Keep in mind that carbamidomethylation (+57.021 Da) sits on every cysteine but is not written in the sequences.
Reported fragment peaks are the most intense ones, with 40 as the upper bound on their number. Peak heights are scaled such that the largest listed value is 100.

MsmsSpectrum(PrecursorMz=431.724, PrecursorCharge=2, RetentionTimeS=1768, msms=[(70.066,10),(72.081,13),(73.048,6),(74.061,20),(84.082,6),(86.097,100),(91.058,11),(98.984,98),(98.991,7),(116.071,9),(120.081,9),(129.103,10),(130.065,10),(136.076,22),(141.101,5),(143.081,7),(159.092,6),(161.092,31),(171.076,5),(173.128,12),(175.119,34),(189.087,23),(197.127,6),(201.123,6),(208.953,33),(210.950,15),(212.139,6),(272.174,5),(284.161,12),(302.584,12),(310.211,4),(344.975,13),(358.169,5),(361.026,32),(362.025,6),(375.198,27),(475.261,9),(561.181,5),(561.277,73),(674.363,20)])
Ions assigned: {"y1": 175.12, "y3": 375.20, "y4": 561.28, "y5": 674.36, "b2": 189.09, "y3-NH3": 358.17, "b2-H2O": 171.08, "b3-H2O": 284.16, "a1": 74.06, "a2": 161.09, "int(SI-CO)": 173.13, "int(SI)": 201.12, "imm L/I": 86.10, "imm W": 159.09}
Hits: {"TSIWAER": 0.95}
Modified residues: none
Elemental formula: C38H59N11O12
Share of listed intensity explained: 50%
Bond coverage: 4 of 6
From protein: Uncharacterized protein (ASPBRDRAFT_201675, A0A1L9U1N3)
Position in protein: 402-408
Protein's organism: Aspergillus brasiliensis
Neutral mass: 861.433 Da
Stretches of unproven order: T1-S2, A5-E6

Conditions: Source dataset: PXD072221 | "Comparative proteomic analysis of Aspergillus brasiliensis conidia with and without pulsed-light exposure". Sampled organism(s): Aspergillus brasiliensis CBS 101740. The proteins were cleaved with trypsin. Analysis was carried out on Q Exactive HF.